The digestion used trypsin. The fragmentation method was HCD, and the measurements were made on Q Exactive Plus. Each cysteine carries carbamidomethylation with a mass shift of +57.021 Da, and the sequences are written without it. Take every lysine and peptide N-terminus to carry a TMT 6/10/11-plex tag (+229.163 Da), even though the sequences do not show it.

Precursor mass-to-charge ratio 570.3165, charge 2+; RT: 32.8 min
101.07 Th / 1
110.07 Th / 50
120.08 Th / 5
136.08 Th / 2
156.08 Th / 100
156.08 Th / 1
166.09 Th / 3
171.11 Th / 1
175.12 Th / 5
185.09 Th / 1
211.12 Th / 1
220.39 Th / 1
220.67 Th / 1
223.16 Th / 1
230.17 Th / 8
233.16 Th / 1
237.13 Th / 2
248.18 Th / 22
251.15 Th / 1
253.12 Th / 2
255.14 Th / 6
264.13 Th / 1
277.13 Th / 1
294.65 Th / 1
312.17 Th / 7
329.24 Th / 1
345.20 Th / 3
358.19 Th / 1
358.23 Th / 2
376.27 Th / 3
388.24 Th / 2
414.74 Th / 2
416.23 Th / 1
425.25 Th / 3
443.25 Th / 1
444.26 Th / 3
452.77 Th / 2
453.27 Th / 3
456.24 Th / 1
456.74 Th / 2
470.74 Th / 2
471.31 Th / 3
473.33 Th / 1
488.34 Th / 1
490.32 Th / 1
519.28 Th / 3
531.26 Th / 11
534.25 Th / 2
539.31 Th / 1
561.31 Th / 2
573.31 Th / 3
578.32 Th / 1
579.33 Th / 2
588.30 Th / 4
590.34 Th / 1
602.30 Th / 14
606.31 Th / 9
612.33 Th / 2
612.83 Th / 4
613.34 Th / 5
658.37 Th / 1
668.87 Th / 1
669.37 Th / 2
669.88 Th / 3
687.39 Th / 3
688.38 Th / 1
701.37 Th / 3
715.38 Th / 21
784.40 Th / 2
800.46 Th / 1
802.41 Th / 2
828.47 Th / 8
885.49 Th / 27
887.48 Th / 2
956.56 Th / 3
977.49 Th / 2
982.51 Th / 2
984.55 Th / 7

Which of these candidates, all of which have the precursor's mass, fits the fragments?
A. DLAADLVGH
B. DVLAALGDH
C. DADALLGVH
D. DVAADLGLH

Answer: C

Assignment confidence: 99%
Peak assignments: 110.07 (imm H); 156.08 (y1); 171.11 (LG internal); 230.17 (whole tag); 237.13 (y2-H2O); 255.14 (y2); 312.17 (y3); 345.20 (b1); 388.24 (a2); 416.23 (b2); 425.25 (y4); 531.26 (b3); 561.31 (precursor-H2O 2+); 602.30 (b4); 687.39 (a5); 715.38 (b5); 800.46 (a6); 828.47 (b6); 885.49 (b7); 956.56 (a8); 984.55 (b8)